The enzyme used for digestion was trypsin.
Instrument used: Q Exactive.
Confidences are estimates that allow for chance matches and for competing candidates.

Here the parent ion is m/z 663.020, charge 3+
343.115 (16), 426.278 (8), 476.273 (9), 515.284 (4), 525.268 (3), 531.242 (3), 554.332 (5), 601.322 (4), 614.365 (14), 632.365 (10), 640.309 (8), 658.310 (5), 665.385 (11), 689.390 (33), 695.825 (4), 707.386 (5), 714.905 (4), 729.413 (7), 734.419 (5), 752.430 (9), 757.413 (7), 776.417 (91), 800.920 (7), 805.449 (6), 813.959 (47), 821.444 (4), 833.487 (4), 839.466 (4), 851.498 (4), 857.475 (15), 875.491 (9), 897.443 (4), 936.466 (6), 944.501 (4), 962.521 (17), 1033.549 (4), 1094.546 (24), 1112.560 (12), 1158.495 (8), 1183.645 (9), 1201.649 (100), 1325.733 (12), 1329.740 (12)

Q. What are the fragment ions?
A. y4 476.273, y6 632.365, y7 689.390, y8 776.417, y9 875.491, y10 962.521, y11 1033.549, y13 1201.649, y13++ 601.322, y14 1329.740, y14++ 665.385, y15++ 714.905, y17++ 813.959, y18++ 857.475, b7 658.310, b12 1112.560, y10-H2O 944.501, y13-H2O 1183.645, y17-NH3++ 805.449, b10-H2O 936.466, b12-H2O 1094.546

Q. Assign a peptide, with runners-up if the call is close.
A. DGTSPTVKPAASVSGGVETVK
Estimated confidence: 0.99

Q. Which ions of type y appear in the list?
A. y4, y6, y7, y8, y9, y10, y11, y13, y14, y15, y17 and y18.

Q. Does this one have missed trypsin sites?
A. Count: 0.

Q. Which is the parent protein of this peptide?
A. T1N15.25 (Q9LP61), residues 365 to 385; the same sequence is also encoded elsewhere (other genes: 4).

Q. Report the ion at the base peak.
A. That's y13 at m/z 1201.649, in other words the last 13 residues (PAASVSGGVETVK), charge 1+.